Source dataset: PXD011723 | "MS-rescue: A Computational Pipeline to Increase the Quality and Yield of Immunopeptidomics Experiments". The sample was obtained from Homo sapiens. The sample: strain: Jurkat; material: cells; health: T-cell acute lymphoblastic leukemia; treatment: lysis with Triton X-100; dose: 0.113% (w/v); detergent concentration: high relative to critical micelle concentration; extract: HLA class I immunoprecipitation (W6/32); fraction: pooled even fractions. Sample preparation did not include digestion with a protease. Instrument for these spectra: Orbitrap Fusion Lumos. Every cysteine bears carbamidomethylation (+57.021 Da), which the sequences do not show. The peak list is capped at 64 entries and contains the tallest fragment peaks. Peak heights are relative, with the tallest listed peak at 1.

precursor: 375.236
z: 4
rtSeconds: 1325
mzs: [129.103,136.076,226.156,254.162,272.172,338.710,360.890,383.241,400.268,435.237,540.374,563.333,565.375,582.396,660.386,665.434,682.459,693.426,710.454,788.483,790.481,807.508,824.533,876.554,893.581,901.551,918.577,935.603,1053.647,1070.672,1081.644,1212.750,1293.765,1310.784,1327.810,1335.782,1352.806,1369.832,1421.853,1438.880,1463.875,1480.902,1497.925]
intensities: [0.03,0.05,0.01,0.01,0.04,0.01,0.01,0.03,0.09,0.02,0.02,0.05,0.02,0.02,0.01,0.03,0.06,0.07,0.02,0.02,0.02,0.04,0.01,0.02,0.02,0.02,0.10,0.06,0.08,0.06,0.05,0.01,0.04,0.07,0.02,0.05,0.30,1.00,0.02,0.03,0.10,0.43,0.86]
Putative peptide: RLRRQPKYPRK
Certainty: secure
Mods: none; Formula: C66H116N26O14; Calculated monoisotopic mass: 1496.9164 Da; Share of listed intensity explained: 39%; Bonds covered: 5 of 10; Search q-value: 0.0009; Taxon: Homo sapiens; Observed mass: 1496.915 Da
Peak identities:
129.103	y1-H2O
136.076	imm Y
383.241	y3-NH3
400.268	y3
563.333	y4
565.375	b4-NH3
582.396	b4
682.459	a5
693.426	b5-NH3
710.454	b5
788.483	y6
790.481	b6-NH3
807.508	b6
918.577	b7-NH3
935.603	b7
1081.644	b8-NH3
1497.925	p